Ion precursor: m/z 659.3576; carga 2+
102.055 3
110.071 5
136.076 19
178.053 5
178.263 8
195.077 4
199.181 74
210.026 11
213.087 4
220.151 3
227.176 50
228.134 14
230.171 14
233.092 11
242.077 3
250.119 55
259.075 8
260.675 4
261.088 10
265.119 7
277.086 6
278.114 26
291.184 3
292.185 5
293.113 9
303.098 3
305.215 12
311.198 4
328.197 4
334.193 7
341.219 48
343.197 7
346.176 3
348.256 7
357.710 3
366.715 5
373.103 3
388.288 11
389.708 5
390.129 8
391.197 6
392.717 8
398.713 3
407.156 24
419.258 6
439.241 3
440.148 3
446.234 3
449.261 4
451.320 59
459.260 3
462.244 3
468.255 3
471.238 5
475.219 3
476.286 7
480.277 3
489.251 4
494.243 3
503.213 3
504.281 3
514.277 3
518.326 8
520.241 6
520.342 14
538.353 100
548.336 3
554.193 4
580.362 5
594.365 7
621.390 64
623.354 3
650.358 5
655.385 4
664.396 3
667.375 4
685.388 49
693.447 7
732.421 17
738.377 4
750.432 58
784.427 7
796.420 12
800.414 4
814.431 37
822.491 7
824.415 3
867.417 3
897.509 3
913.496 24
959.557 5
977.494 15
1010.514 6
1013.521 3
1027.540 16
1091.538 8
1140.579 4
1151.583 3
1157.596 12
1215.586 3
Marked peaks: 538.353 y2, 199.181 a2, 621.390 y3-CH4SO, 451.320 y1, 750.432 y4-CH4SO, 250.119 internal-NY-CO, 227.176 b2, 685.388 y3, 341.219 b3, 814.431 y4, 278.114 internal-NY, 913.496 y5-CH4SO, 407.156 internal-NYE, 136.076 immonium Y, 1027.540 y6-CH4SO, 977.494 y5, 228.134 internal-IN, 520.342 y2-H2O, 796.420 y4-H2O, 305.215 intact tag, 293.113 internal-YE, 1091.538 y6, 259.075 internal-EM[+15.9949]-H2O, 476.286 a4, 265.119 internal-YE-CO, 520.241 internal-INYE, 391.197 internal-INY, 277.086 internal-EM[+15.9949], 667.375 y3-H2O, 489.251 y5++, 554.193 internal-NYEM[+15.9949], 504.281 b4, 440.148 internal-YEM[+15.9949], 398.713 y4-H2O++, 102.055 immonium E
Peptide call: LINYEM[+15.9949]SK[+304.2071]
Estimated confidence: secure
Modified residues: oxidation on M6 and a TMTpro tag on K8; Elemental formula: C52[13C]7H97N11[15N]2O18S; Theoretical neutral mass: 1316.6971 Da; Explained intensity: 71%; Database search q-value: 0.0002; Source protein: Mitochondrial pyruvate carrier 1 (Mpc1, P63030); Observed mass: 1316.701 Da; Residues whose order the peaks leave open: none

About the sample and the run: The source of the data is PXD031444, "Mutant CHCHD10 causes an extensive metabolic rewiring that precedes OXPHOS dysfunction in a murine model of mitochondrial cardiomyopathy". The sample originates from Mus musculus. Sample conditions: material: heart. Digestion of the proteins employed trypsin. These are HCD spectra acquired on Orbitrap Fusion Lumos.